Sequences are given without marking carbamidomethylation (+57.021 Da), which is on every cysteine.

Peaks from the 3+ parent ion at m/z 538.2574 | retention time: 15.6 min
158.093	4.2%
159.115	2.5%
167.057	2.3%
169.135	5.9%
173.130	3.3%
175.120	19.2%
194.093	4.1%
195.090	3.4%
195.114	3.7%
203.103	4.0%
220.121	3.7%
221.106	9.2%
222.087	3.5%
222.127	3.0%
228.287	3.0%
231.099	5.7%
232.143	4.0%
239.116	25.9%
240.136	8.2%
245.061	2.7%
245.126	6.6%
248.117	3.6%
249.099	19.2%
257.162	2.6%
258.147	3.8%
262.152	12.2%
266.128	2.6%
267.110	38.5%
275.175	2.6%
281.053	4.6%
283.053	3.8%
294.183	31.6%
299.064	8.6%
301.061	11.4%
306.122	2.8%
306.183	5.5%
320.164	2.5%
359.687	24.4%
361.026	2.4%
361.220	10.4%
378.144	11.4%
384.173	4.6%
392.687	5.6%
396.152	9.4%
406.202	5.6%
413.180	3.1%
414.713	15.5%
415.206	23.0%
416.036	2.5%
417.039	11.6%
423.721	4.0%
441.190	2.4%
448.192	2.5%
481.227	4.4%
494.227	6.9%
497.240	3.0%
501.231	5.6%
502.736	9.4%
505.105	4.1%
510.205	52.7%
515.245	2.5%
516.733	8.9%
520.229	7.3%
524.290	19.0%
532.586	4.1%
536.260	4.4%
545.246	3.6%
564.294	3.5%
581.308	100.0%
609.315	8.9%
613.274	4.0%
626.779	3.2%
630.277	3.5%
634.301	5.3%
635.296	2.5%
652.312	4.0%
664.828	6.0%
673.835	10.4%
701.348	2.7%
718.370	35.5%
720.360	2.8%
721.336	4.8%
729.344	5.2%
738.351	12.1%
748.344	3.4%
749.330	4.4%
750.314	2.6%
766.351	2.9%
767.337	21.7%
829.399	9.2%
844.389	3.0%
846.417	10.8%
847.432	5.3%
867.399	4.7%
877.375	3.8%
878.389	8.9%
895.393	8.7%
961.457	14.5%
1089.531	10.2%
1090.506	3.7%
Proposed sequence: HEEKQDQHGYVSR [99%]
Theoretical neutral mass: 1611.7390 Da | Cleavages seen: 12 of 12 | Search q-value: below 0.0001 | Measured neutral mass: 1611.750 Da | Stretches of unproven order: none
Marked peaks: y1-NH3+ = 158.093, y1+ = 175.120, internal-HG = 195.090, a2+ = 239.116, internal-EK-H2O = 240.136, y2-NH3+ = 245.126, b2-H2O+ = 249.099, internal-KQ = 257.162, internal-EK = 258.147, y2+ = 262.152, internal-QH = 266.128, b2+ = 267.110, internal-GYV = 320.164, y6++ = 359.687, y3+ = 361.220, b3-H2O+ = 378.144, b6++ = 384.173, b3+ = 396.152, y7-H2O++ = 414.713, y7-NH3++ = 415.206, y7++ = 423.721, b7++ = 448.192, y8++ = 481.227, internal-EKQD = 501.231, b8++ = 516.733, y4+ = 524.290, precursor-NH3+++ = 532.586, y9-H2O++ = 536.260, b9++ = 545.246, y5+ = 581.308, y10++ = 609.315, b10++ = 626.779, b5-H2O+ = 634.301, b5+ = 652.312, y11-H2O++ = 664.828, y11++ = 673.835, y6-NH3+ = 701.348, y6+ = 718.370, y12-H2O++ = 729.344, y12++ = 738.351, b6-H2O+ = 749.330, b6-NH3+ = 750.314, b6+ = 767.337, y7-NH3+ = 829.399, y7+ = 846.417, a7+ = 867.399, b7-H2O+ = 877.375, b7+ = 895.393, y8+ = 961.457, y9+ = 1089.531

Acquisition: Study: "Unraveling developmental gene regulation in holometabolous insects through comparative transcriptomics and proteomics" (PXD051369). Taxonomy: Bombyx mori. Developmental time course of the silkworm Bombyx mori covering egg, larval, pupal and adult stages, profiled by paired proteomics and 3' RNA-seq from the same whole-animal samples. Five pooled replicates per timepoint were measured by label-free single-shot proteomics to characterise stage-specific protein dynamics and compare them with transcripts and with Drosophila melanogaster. Conditions of this sample: material: whole animal; time: egg, freshly laid (white); stage: egg. Peptides were produced with trypsin as the protease. Acquisition: HCD on Orbitrap Exploris 480.